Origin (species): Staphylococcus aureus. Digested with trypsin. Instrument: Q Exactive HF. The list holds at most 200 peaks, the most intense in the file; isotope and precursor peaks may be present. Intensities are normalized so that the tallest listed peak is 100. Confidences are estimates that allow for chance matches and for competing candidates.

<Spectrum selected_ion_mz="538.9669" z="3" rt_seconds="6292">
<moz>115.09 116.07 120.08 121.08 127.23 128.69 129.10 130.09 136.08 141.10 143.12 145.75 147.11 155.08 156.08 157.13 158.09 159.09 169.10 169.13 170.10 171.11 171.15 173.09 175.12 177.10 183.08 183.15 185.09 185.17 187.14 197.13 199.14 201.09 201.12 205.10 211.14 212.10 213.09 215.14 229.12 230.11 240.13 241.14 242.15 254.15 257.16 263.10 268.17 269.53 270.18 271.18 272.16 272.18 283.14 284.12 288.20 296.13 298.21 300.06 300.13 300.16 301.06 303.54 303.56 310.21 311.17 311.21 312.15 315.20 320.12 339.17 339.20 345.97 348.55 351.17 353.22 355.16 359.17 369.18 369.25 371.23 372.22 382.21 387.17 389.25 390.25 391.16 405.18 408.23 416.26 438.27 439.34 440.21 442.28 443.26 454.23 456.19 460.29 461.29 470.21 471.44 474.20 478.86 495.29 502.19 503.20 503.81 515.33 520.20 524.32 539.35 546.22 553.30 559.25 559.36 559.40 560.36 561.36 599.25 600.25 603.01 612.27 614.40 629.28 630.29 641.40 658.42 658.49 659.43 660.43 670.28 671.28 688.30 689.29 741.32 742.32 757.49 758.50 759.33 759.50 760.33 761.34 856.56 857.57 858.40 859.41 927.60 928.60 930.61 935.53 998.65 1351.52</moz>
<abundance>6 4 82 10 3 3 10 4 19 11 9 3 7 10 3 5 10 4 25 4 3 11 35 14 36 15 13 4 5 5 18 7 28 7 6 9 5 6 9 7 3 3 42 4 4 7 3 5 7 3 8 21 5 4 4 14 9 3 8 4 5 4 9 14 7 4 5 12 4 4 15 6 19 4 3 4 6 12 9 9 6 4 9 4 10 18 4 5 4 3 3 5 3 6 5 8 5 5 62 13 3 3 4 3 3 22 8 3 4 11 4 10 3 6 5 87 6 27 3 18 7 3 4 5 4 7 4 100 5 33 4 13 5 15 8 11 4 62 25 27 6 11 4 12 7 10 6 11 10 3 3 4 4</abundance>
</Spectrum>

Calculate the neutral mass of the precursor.
Evaluating 3 × (m/z − 1.00728) gives 1613.879 Da.

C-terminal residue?
Arginine (R)

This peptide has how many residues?
It contains 16 residues.

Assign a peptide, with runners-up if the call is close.
* EAGFDPAAVVVVATIR (almost certain)

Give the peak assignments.
Imm-F = 120.08, Imm-F isotope = 121.08, internal-PA-28 = 141.10, internal-AV-28 = 143.12, y1-17 = 158.09, internal-PA = 169.10, internal-PA isotope = 170.10, internal-AV = 171.11, internal-VV-28 = 171.15, a2 = 173.09, y1 = 175.12, internal-GF-28 = 177.10, b2-18 = 183.08, internal-DP-28 = 185.09, internal-TI-28 = 187.14, internal-TI-18 = 197.13, internal-VV = 199.14, b2 = 201.09, internal-GF = 205.10, internal-DP = 213.09, internal-TI = 215.14, a3 = 230.11, internal-PAA = 240.13, internal-PAA isotope = 241.14, internal-AAV = 242.15, internal-VAT-18 = 254.15, internal-FD = 263.10, internal-AVV = 270.18, y2-17 = 271.18, internal-VAT = 272.16, y2-17 isotope = 272.18, internal-DPA = 284.12, y2 = 288.20, internal-VVV = 298.21, internal-GFD = 320.12, internal-PAAV = 339.20, internal-DPAA = 355.16, internal-AVVV = 369.25, internal-VVAT = 371.23, y3-17 = 372.22, b4-18 = 387.17, y3 = 389.25, y3 isotope = 390.25, internal-AGFD = 391.16, b4 = 405.18, internal-PAAVV = 438.27, y4-18 = 442.28, y4-17 = 443.26, y4 = 460.29, y4 isotope = 461.29, b5-18 = 502.19, b5-18 isotope = 503.20, b5 = 520.20, y5 = 559.36, y5 isotope = 560.36, y5 2nd isotope = 561.36, b6-18 = 599.25, b6-18 isotope = 600.25, y6-17 = 641.40, y6 = 658.42, y6 isotope = 659.43, y6 2nd isotope = 660.43, b7-18 = 670.28, b7-18 isotope = 671.28, b7 = 688.30, b8-18 = 741.32, b8-18 isotope = 742.32, y7 = 757.49, y7 isotope = 758.50, b8 = 759.33, y7 2nd isotope = 759.50, b8 isotope = 760.33, b8 2nd isotope = 761.34, y8 = 856.56, y8 isotope = 857.57, b9 = 858.40, b9 isotope = 859.41, y9 = 927.60, y9 isotope = 928.60

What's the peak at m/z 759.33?
The ion b8 accounts for m/z 759.33: the first 8 residues (EAGFDPAA), charge 1+.

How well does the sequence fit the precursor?
The m/z should be 538.9665 in theory, so the error is +0.7 ppm.